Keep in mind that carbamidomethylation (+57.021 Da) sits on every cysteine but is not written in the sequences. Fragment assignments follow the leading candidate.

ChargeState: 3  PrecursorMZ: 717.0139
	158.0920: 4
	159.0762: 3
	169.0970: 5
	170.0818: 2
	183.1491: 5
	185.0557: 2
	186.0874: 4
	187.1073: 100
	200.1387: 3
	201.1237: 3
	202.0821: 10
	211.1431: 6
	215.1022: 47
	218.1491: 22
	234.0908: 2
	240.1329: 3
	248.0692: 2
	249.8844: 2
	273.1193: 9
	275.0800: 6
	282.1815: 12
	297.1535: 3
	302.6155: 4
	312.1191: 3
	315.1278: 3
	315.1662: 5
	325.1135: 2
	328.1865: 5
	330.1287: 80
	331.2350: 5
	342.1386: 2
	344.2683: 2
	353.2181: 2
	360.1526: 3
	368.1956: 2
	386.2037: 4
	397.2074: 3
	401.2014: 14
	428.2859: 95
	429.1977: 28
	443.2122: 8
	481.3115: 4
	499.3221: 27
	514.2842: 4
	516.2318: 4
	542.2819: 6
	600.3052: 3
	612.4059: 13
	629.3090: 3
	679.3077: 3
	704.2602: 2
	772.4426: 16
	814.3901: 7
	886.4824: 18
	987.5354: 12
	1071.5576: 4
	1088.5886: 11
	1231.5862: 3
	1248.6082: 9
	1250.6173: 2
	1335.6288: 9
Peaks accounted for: y2 +AK at 218.1491, y3 +L at 331.2350, y4 +P at 428.2859, y5 +A at 499.3221, y6 +L at 612.4059, y7 +C at 772.4426, y8 +N at 886.4824, y9 +T at 987.5354, y10 +T at 1088.5886, y11 +C at 1248.6082, y12 +S at 1335.6288, b2 +DV at 215.1022, b3 +D at 330.1287, b4 +V at 429.1977, b5 +L at 542.2819, b6 +S at 629.3090, b8 +NA at 814.3901, y2-H2O at 200.1387, y2-NH3 at 201.1237, y10-NH3 at 1071.5576, y11-NH3 at 1231.5862, b3-H2O at 312.1191, a2 at 187.1073, a4 at 401.2014, a5 at 514.2842, internal NA-CO at 158.0920, internal AS at 159.0762, internal AP at 169.0970, internal PL-CO at 183.1491, internal NA at 186.0874, internal SN at 202.0821, internal PL at 211.1431, internal SC at 248.0692, internal SNA at 273.1193, internal NC at 275.0800, internal LAP at 282.1815, internal LSN-H2O at 297.1535, internal LSN at 315.1662, internal DVL at 328.1865, internal APLA at 353.2181, internal SNAS at 360.1526, internal LSNA at 386.2037
What it could be:
- DVDVLSNASCTTNCLAPLAK, high
Chemical formula: C88H149N25O33S2
Monoisotopic mass: 2148.0191 Da
Error: +0.4 ppm
Explained intensity: 92%
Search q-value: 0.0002
From protein: Glyceraldehyde-3-phosphate dehydrogenase (ASPBRDRAFT_196232, A0A1L9UKG1)
Species: Aspergillus brasiliensis
Residues the ladder does not order: D1-V2, N7-A8, A19-K20

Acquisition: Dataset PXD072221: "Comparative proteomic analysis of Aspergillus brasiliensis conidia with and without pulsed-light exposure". Sample organism: Aspergillus brasiliensis CBS 101740. Conditions of this sample: strain: CBS 101740; material: conidia; treatment: pulsed light; dose: 1.24 J/cm2. Protein digestion was performed with trypsin. Instrument = Q Exactive HF.